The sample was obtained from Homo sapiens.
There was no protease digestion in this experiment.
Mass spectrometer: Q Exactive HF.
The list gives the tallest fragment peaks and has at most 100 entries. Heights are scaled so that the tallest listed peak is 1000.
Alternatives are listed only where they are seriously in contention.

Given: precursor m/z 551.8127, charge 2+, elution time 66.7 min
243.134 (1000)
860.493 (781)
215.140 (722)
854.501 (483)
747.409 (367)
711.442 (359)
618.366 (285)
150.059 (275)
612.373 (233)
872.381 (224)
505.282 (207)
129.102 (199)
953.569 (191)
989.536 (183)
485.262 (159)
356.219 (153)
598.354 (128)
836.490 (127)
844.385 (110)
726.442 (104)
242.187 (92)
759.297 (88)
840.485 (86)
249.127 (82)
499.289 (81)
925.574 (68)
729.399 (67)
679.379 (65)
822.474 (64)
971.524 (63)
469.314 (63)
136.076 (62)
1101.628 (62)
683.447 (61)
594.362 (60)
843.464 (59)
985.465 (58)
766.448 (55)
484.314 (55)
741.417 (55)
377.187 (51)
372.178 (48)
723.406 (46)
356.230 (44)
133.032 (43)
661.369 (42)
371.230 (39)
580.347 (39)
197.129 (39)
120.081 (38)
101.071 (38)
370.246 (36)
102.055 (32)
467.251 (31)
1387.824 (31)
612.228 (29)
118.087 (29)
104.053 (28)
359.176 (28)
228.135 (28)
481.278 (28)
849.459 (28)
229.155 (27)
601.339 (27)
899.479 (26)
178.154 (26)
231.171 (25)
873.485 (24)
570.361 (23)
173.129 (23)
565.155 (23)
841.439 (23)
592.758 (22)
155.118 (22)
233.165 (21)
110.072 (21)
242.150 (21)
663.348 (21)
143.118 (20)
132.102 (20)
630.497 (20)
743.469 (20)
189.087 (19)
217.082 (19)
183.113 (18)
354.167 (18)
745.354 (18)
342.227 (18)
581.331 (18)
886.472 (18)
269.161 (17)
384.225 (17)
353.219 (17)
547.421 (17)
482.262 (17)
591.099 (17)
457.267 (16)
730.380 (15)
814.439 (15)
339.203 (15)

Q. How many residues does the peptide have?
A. The peptide has 9 residues.

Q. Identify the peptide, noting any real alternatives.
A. LEIELKQVM
Est. probability: 99%

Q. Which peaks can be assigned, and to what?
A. 101.071 -> Imm-Q; 102.055 -> Imm-E; 104.053 -> Imm-M; 150.059 -> y1; 215.140 -> a2; 228.135 -> int(QV); 242.187 -> int(LK); 243.134 -> b2; 249.127 -> y2; 353.219 -> int(ELK-H2O); 354.167 -> int(EIE-H2O); 356.219 -> b3; 356.230 -> int(KQV); 359.176 -> y3-H2O; 370.246 -> int(LKQ); 371.230 -> int(ELK); 372.178 -> int(EIE); 377.187 -> y3; 457.267 -> a4; 467.251 -> b4-H2O; 469.314 -> int(LKQV); 484.314 -> int(IELK); 485.262 -> b4; 499.289 -> int(ELKQ); 505.282 -> y4; 601.339 -> y5-NH3; 618.366 -> y5; 726.442 -> b6; 729.399 -> y6-H2O; 730.380 -> y6-NH3; 747.409 -> y6; 836.490 -> b7-H2O; 843.464 -> y7-NH3; 854.501 -> b7; 860.493 -> y7; 925.574 -> a8; 953.569 -> b8; 971.524 -> y8-H2O; 989.536 -> y8

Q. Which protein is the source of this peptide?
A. Desmoplakin (DSP, P15924), residues 1291 to 1299.

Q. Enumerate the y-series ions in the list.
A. y1, y2, y3, y4, y5, y6, y7 and y8.